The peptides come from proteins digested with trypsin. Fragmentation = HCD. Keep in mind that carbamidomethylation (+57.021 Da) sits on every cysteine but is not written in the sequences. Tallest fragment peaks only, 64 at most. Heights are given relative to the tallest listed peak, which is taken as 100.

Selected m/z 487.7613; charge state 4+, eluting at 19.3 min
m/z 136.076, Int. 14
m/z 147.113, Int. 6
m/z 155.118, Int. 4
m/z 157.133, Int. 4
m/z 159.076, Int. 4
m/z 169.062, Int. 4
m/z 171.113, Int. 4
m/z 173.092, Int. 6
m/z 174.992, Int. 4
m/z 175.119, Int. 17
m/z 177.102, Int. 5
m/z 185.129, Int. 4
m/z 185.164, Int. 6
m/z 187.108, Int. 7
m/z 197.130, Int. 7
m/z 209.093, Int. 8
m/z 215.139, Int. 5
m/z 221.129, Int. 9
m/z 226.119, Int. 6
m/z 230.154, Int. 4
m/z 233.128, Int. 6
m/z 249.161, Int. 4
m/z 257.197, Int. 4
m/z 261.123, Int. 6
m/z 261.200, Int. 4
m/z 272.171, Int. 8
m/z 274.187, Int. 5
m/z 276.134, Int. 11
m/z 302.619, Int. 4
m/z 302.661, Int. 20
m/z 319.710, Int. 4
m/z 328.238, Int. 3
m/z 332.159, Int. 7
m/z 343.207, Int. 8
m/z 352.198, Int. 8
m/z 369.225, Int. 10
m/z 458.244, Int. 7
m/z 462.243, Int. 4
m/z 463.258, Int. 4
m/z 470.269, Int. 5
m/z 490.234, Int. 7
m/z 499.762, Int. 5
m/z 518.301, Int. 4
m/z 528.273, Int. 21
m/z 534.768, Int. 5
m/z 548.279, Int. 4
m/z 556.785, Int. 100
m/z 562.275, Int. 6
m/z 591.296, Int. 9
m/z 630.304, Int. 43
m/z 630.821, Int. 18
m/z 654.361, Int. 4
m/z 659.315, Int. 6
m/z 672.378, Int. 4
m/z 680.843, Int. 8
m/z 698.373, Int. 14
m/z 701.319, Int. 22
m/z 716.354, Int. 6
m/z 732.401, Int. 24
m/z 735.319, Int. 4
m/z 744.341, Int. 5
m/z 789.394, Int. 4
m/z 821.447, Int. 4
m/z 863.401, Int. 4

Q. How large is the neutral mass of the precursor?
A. First m/z − 1.00728, then × 4: 1947.016 Da.

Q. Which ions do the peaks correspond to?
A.
175.12,y1+
272.17,y2+
369.23,y3+
470.27,y4+
698.37,y6+
499.76,y9++
528.27,y10++
556.79,y11++
680.84,y13++
716.35,y14++
257.20,b2+
352.20,y3-NH3+
462.24,y8-H2O++
548.28,y11-NH3++
789.39,y15-NH3++
672.38,b6-NH3+
173.09,int AT
233.13,int PY-CO
261.12,int PY
332.16,int PYA
136.08,imm. Y

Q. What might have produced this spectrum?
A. KKPYATFGGGSRPMTPPR, 0.99

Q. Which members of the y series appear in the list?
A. y1, y2, y3, y4, y6, y9, y10, y11, y13 and y14.

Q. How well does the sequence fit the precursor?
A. Calculated m/z: 487.7610; error: +0.6 ppm.

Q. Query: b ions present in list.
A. b2.